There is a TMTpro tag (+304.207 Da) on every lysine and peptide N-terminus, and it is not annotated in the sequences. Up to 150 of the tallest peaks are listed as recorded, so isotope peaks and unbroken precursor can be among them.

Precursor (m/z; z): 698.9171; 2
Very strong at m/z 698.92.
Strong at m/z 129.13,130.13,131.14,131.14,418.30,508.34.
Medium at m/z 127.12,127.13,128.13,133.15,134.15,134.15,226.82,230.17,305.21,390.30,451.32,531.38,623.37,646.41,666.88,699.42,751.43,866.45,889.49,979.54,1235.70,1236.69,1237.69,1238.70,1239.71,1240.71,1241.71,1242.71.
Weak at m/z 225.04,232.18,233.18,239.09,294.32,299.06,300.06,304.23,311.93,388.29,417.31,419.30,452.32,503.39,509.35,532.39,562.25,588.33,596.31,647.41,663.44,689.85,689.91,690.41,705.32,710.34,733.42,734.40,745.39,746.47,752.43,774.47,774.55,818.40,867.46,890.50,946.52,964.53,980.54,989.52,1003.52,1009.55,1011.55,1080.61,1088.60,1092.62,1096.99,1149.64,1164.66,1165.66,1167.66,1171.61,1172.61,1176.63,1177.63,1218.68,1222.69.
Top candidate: IIDQDGK (high); alternatively LIDQDGK (very low)
Molecular formula: C49[13C]14H107N11[15N]4O19 | Explained intensity: 73% | Backbone bonds with an ion: 6 of 6 | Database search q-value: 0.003 | From protein: Penicillin-binding protein (Bd2460, Q6MKD9) | Protein positions: 494-500 | Neutral mass: 1395.820 Da
Fragment ions (best match):
  127.12 reporter ion
  127.13 reporter ion
  128.13 reporter ion
  129.13 reporter ion
  130.13 reporter ion
  131.14 reporter ion
  131.14 reporter ion
  133.15 reporter ion
  134.15 reporter ion
  134.15 reporter ion
  305.21 cleaved tag
  390.30 a(1)
  418.30 b(1)
  419.30 b(1) isotope
  451.32 y(1)
  452.32 y(1) isotope
  503.39 a(2)
  508.34 y(2)
  509.35 y(2) isotope
  531.38 b(2)
  532.39 b(2) isotope
  623.37 y(3)
  646.41 b(3)
  647.41 b(3) isotope
  689.91 p-H2O(2+)
  690.41 p-NH3(2+)
  698.92 p(2+)
  699.42 p(2+) isotope
  733.42 y(4)-H2O
  734.40 y(4)-NH3
  746.47 a(4)
  751.43 y(4)
  752.43 y(4) isotope
  774.47 b(4)
  866.45 y(5)
  867.46 y(5) isotope
  889.49 b(5)
  890.50 b(5) isotope
  946.52 b(6)
  979.54 y(6)
  980.54 y(6) isotope

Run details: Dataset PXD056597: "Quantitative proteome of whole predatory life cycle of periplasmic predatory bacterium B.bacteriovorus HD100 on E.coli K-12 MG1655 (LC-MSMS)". The sample material stems from Bdellovibrio bacteriovorus HD100. Recorded for this sample: strain: HD100 and K-12 MG1655; material: cell pellet; genotype: wild type; medium: Ca/HEPES buffer. The protease used was trypsin. Mass spectrometer used: Orbitrap Fusion Lumos.